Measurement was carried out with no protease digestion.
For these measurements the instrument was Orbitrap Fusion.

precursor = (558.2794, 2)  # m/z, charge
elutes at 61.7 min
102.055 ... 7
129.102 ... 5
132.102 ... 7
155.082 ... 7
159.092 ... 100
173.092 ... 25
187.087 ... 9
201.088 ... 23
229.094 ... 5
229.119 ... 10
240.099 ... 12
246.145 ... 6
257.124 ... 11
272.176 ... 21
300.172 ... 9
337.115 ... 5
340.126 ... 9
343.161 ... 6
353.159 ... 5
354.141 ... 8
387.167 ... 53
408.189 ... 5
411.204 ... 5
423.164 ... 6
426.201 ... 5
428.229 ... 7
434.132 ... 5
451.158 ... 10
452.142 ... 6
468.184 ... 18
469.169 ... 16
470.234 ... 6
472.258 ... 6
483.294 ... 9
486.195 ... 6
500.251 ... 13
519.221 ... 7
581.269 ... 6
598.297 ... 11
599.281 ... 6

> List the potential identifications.
AEWIQQNNI (almost certain)

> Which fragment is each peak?
| m/z | ion |
|---|---|
| 102.055 | immonium E |
| 132.102 | y1 |
| 159.092 | immonium W |
| 173.092 | a2 |
| 201.088 | b2 |
| 229.094 | int NN |
| 229.119 | y2-NH3 |
| 246.145 | y2 |
| 257.124 | int QQ |
| 272.176 | int WI-CO |
| 300.172 | int WI |
| 343.161 | y3-NH3 |
| 387.167 | b3 |
| 428.229 | int WIQ |
| 470.234 | y4-H2O |
| 472.258 | a4 |
| 500.251 | b4 |
| 599.281 | y5-NH3 |

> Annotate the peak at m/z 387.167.
At m/z 387.167 the ion is b3, which denotes the first 3 residues (AEW), charge 1+.